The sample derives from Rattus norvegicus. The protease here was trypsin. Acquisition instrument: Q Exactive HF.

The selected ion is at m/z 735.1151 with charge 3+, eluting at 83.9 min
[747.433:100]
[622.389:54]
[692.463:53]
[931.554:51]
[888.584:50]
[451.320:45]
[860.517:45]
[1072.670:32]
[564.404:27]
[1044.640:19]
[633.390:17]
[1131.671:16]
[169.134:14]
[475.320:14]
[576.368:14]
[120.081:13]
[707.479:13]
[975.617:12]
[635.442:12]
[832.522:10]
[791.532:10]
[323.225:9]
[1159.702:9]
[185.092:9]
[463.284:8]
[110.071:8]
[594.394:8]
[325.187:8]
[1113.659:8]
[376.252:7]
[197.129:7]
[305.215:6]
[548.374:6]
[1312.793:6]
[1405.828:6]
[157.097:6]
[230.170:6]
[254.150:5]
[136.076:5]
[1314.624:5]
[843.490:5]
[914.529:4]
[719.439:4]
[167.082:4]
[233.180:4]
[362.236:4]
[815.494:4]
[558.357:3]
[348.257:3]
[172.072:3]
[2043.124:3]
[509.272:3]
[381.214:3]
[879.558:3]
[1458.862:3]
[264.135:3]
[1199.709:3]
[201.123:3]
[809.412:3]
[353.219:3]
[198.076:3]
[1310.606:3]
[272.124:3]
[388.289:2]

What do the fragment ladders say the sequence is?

Charge 3+ and m/z 735.1151 put the neutral mass of the precursor at 2202.323 Da.

The y-ion series, read from the C-terminus, with a start of 19.018 (water plus a proton):
y1 451.320: +432.302 = K(+304.21)
y2 564.404: +113.084 = L/I
y3 635.442: +71.038 = A
y4 692.463: +57.021 = G
y5 791.532: +99.069 = V
y6 888.584: +97.052 = P
y7 975.617: +87.033 = S
y8 1072.670: +97.053 = P
y9 1159.702: +87.032 = S
Remainder from the last y ion to MH+: 1043.63 = a stretch that the mass alone does not identify

The b-ion series, read from the N-terminus, with a start of 1.007 (one proton):
b1 376.252: +375.245 = A with the terminal +304.21
b2 463.284: +87.032 = S
b3 576.368: +113.084 = L/I
b4 633.390: +57.022 = G
b5 747.433: +114.043 = N
b6 860.517: +113.084 = L/I
b7 931.554: +71.037 = A
b8 1044.640: +113.086 = L/I
b9 1131.671: +87.031 = S

So the match is [+304.2071]-ASIGNIALSPSPVGAIK[+304.2071], and its mass works out to 2202.323 Da. The ladders do not distinguish L from I.

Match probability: 99%
Identified fragments: 157.097 (int. VG), 167.082 (int. SP-H2O), 169.134 (int. PV-CO), 172.072 (int. GN), 185.092 (int. SP), 197.129 (int. PV), 201.123 (int. SI), 254.150 (int. PVG), 272.124 (int. SPS), 305.215 (whole tag), 325.187 (int. PVGA), 348.257 (a1), 376.252 (b1), 381.214 (int. PSPV), 451.320 (y1), 463.284 (b2), 509.272 (int. PSPVGA), 548.374 (a3), 558.357 (b3-H2O), 564.404 (y2), 576.368 (b3), 633.390 (b4), 635.442 (y3), 692.463 (y4), 719.439 (a5), 747.433 (b5), 791.532 (y5), 832.522 (a6), 843.490 (b6-NH3), 860.517 (b6), 888.584 (y6), 931.554 (b7), 975.617 (y7), 1044.640 (b8), 1072.670 (y8), 1113.659 (b9-H2O), 1131.671 (b9), 1159.702 (y9)